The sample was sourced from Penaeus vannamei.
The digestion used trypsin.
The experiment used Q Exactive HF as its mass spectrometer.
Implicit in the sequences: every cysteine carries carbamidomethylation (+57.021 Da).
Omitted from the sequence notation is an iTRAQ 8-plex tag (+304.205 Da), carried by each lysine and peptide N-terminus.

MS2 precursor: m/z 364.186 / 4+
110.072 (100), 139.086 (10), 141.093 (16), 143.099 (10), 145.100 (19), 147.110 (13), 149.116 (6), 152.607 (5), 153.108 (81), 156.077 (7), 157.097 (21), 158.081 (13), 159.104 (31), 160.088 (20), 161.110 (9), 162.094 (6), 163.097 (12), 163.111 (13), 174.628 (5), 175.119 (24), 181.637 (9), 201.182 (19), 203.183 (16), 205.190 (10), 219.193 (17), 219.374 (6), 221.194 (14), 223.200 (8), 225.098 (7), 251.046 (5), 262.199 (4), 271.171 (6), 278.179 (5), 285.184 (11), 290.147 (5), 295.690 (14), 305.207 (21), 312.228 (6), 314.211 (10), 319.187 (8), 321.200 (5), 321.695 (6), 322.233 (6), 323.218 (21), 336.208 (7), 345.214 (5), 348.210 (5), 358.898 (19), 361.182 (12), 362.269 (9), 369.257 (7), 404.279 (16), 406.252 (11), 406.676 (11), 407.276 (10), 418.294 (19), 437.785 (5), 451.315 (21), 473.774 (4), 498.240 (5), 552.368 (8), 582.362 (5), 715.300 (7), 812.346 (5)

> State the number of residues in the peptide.
A total of 10 residues.

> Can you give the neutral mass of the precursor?
(m/z − 1.00728) × 4 = 1452.715 Da.

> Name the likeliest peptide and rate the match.
LHSPGCHADR - very high

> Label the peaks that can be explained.
y1 +R: 175.12
y2 +D: 290.15
y3 +A: 361.18
y4 +H: 498.24
y6 +GC: 715.30
y7 +P: 812.35
y7^2+: 406.68
b1 +L: 418.29
b2^2+ +H: 278.18
b3^2+ +S: 321.70
imm H: 110.07

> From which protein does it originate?
Uncharacterized protein (C7M84_015110, A0A3R7LX35), residues 352 to 361.

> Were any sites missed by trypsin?
The peptide contains none.